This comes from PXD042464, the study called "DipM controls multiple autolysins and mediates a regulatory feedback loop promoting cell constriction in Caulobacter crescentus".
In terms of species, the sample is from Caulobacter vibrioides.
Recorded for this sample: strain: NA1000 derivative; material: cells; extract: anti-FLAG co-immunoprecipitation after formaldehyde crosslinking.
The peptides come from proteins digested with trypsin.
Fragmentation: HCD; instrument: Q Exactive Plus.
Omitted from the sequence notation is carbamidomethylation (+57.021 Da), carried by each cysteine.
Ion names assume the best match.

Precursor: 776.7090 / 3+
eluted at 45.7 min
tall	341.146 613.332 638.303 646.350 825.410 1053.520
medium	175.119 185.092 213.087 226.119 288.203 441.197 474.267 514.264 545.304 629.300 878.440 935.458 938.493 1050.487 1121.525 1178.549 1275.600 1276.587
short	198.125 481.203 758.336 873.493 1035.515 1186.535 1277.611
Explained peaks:
175.12 y1
185.09 internal PD-CO
213.09 internal PD
226.12 internal PGA
288.20 y2
341.15 internal DPGA
441.20 internal PDLD
474.27 y4
514.26 b4
545.30 y5
613.33 b5
629.30 y13-H2O 2+
638.30 y13 2+
646.35 y6
825.41 b7
878.44 y8
935.46 y9
938.49 b8
1035.52 b9-H2O
1050.49 y10
1053.52 b9
1121.53 y11
1178.55 y12
1275.60 y13
Potential peptides:
1. ERLDVPDLDPGADGTMTAGEIR - 99%
Modified residues: none
Bond coverage: 15 of 21
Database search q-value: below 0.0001
Precursor neutral mass: 2327.105 Da